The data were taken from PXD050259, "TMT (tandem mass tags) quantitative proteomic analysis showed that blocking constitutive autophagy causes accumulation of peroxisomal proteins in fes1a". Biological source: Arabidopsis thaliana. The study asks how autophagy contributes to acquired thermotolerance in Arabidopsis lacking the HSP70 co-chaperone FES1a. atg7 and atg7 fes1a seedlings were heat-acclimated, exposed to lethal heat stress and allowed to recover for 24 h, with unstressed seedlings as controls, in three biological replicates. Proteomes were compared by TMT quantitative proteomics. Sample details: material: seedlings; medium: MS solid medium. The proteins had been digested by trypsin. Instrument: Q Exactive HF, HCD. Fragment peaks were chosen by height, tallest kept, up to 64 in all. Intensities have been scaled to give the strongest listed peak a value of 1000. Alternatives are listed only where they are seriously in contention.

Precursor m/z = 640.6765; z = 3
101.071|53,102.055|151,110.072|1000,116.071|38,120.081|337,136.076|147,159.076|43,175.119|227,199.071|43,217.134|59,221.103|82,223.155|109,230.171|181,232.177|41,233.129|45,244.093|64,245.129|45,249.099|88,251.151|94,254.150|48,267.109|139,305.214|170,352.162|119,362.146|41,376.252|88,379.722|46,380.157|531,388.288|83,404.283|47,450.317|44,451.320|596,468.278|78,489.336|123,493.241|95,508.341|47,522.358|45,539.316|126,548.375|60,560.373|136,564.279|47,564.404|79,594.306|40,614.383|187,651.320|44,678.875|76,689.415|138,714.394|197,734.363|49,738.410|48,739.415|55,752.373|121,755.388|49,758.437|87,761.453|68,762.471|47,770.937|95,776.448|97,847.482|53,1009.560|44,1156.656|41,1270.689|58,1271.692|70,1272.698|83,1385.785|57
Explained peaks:
E immonium 102.055
H immonium 110.072
F immonium 120.081
y1 175.119
whole tag 305.214
a3 352.162
b3-H2O 362.146
b3 380.157
b4 493.241
b5 564.279
y9²⁺ 678.875
y10²⁺ 714.394
y11²⁺ 770.937
y6 1009.560
Assignment: (ac)-AEHLASIFGTEK(tmtpro)DR, probability 90%
Modified residues: acetylation on the N-terminus and a TMTpro tag on K12; Calculated monoisotopic mass: 1919.0073 Da; Precursor error: +0.2 ppm; Matched intensity: 42%; Backbone bonds with an ion: 5 of 13